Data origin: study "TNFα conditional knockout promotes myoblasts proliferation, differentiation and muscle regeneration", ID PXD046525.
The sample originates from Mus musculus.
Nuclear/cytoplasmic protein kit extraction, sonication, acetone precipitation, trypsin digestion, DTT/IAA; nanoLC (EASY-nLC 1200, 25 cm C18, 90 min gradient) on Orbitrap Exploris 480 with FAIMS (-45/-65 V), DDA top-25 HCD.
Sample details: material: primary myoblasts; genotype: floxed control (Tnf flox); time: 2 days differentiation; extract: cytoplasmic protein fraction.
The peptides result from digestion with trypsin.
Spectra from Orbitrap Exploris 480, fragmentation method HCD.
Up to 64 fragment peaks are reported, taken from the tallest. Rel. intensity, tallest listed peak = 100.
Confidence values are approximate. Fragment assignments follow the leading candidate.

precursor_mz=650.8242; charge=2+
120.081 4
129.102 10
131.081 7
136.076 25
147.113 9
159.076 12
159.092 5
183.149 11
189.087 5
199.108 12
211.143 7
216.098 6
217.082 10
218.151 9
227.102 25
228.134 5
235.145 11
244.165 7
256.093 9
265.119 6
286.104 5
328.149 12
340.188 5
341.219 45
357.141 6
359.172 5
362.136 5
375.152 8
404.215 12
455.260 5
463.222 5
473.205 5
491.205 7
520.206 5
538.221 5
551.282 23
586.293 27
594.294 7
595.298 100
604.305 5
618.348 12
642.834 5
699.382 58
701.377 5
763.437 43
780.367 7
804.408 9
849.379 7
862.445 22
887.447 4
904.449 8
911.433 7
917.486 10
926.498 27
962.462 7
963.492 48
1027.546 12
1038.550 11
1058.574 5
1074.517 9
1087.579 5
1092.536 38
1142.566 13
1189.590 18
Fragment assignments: 763.437 -> y7; 926.498 -> y8; 136.076 -> imm Y; 551.282 -> y5; 1142.566 -> y10; 159.076 -> b2; 404.215 -> y4; 1027.546 -> y9; 129.102 -> y1-18; 147.113 -> y1; 218.151 -> y2; 256.093 -> b3-18; 375.152 -> b4; 131.081 -> a2; 357.141 -> b4-18; 520.206 -> b5-18; 538.221 -> b5; 120.081 -> imm F
Peptide call: ASDTYIVFGEAK [0.99]
Mods: none; Elemental formula: C59H89N13O20; Error: -0.6 ppm; Species: Mus musculus; Peptide ends: one end was not made by the enzyme; Residues whose order the peaks leave open: A1-S2, I6-V7, G9-E10